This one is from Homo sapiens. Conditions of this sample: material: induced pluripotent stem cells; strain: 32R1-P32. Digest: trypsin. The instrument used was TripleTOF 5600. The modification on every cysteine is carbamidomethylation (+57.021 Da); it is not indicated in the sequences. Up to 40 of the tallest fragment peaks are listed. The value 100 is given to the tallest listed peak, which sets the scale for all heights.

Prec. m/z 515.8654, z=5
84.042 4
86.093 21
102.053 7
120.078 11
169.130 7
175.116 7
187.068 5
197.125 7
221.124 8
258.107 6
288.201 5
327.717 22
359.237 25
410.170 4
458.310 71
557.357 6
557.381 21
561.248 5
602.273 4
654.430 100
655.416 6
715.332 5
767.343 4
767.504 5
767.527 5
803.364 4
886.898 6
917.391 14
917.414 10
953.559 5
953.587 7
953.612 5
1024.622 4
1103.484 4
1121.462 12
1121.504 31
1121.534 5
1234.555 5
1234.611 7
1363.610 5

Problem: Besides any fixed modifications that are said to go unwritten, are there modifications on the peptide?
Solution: No reportable modification.

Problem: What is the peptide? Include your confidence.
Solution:
* TFSHELSDFGLESTAGEIPVVAIR (prob. 99%)

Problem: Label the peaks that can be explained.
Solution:
* 102.05 = imm(E)
* 120.08 = imm(F)
* 175.12 = y1
* 221.12 = a2
* 258.11 = internal AGE
* 288.20 = y2
* 327.72 = y6 2+
* 359.24 = y3
* 458.31 = y4
* 557.38 = y5
* 561.25 = b10 2+
* 654.43 = y6
* 715.33 = b6
* 767.34 = b14-H2O 2+
* 767.50 = y7
* 917.39 = b8
* 953.59 = y9
* 1024.62 = y10
* 1103.48 = b10-H2O
* 1121.50 = b10
* 1234.56 = b11
* 1363.61 = b12

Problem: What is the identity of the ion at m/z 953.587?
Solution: The ion observed at m/z 953.587 is y9. It represents the last 9 residues (GEIPVVAIR), charge 1+.

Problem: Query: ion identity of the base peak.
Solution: m/z 654.430, ion y6, the last 6 residues (PVVAIR), charge 1+.

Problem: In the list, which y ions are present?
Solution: y1, y2, y3, y4, y5, y6, y7, y9 and y10.